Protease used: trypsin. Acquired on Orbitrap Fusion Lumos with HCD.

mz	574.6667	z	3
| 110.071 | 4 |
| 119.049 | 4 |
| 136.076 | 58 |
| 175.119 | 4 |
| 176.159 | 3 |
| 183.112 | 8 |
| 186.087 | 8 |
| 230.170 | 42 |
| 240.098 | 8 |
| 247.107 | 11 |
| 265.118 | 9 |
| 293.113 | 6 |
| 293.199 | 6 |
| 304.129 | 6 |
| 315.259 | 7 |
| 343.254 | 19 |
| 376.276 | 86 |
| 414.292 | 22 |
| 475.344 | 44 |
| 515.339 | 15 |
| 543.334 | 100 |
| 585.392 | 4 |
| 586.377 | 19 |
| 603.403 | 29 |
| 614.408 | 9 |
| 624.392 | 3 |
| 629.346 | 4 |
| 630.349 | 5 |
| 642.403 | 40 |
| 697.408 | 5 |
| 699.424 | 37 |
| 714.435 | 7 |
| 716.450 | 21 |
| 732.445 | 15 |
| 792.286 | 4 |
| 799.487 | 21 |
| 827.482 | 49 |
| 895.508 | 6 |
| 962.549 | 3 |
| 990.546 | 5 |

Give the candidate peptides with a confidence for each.
[TMT6plex]-LAEVGQYEQVK[TMT6plex] [99%]

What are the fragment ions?
136.076: imm. Y; 186.087: int GQ; 230.170: whole tag; 265.118: int YE-CO; 293.113: int YE; 315.259: a(1); 343.254: b(1); 376.276: y(1); 414.292: b(2); 475.344: y(2); 515.339: a(3); 543.334: b(3); 585.392: y(3)-H2O; 586.377: y(3)-NH3; 603.403: y(3); 614.408: a(4); 624.392: b(4)-H2O; 642.403: b(4); 699.424: b(5); 714.435: y(4)-H2O; 732.445: y(4); 799.487: a(6); 827.482: b(6); 895.508: y(5); 962.549: a(7); 990.546: b(7)

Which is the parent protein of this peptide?
CCR4-NOT transcription complex subunit 1 (CNOT1, A0A0B8RTU0), residues 460 to 470.

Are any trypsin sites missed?
Zero missed sites.

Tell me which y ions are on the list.
y1, y2, y3, y4 and y5.

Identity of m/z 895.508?
mz=895.508; ion=y(5); description=the last 5 residues (YEQVK), charge 1+